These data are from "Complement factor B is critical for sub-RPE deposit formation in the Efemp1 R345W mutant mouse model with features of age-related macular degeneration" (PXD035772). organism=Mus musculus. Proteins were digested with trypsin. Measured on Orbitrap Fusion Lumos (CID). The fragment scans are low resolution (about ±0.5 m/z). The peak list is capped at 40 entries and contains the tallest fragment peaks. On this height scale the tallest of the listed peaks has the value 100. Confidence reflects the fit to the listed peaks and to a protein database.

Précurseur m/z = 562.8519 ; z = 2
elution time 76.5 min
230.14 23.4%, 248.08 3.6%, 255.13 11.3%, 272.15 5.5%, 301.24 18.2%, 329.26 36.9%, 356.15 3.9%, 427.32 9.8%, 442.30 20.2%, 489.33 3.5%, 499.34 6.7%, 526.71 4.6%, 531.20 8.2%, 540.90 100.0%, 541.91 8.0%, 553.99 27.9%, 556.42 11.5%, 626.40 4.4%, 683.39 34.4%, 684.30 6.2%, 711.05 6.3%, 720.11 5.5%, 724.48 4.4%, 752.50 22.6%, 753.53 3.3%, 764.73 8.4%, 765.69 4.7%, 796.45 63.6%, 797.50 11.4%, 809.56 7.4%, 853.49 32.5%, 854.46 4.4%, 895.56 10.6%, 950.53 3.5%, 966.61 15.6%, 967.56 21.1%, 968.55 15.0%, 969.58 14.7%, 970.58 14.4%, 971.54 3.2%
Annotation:
272.15  y2 +PR
626.40  y6
683.39  y7 +G
796.45  y8 +I
329.26  b1 +(+229.16)-V
442.30  b2 +I
499.34  b3 +G
556.42  b4 +G
752.50  b6 +PV
853.49  b7 +T
950.53  b8 +P
255.13  y2-NH3
356.15  y3-NH3
301.24  a1
724.48  a6
553.99  precursor-H2O++
684.30  y7 isotope
753.53  b6 isotope
797.50  y8 isotope
854.46  b7 isotope
Suggested sequence: (+229.16)-VIGGPVTPR [near certain, 99%]
Modifications: a TMT 6/10/11-plex tag on the N-terminus | Precursor error: -2.1 ppm | Intensity explained: 54% | Backbone bonds with an ion: 7 of 8 | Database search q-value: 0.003